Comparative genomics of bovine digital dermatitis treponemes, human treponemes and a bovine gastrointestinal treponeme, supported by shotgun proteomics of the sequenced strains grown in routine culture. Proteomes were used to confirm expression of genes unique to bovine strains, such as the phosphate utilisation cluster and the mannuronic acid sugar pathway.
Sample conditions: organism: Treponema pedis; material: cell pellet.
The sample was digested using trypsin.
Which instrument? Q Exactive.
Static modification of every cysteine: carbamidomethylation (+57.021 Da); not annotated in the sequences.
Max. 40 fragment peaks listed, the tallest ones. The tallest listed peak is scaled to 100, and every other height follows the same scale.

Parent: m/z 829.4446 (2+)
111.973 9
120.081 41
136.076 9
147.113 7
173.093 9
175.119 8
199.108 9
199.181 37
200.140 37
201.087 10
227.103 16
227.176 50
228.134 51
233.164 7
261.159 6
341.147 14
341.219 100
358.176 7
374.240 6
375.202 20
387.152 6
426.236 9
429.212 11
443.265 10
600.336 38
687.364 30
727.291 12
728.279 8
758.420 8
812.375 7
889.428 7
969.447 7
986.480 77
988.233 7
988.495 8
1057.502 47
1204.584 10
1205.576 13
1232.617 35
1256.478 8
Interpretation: ILNLFAPSDSPENIK
Probability correct: 0.99
Modifications: none
Error: +1.4 ppm
Explained intensity: 71%
Precursor neutral mass: 1656.875 Da
Order not shown by the fragments: F5-A6, S8-D9, P11-E12, N13-I14
Annotated peaks:
| m/z | ion |
|---|---|
| 147.11 | y1 |
| 374.24 | y3 |
| 600.34 | y5 |
| 687.36 | y6 |
| 889.43 | y8 |
| 986.48 | y9 |
| 1204.58 | y11 |
| 227.18 | b2 |
| 341.22 | b3 |
| 969.45 | y9-NH3 |
| 199.18 | a2 |
| 199.11 | int. PE-CO |
| 200.14 | int. LN-CO |
| 227.10 | int. PE |
| 228.13 | int. LN |
| 233.16 | int. LF-CO |
| 261.16 | int. LF |
| 341.15 | int. PEN |
| 375.20 | int. NLF |
| 387.15 | int. PSDS |
| 120.08 | immonium F |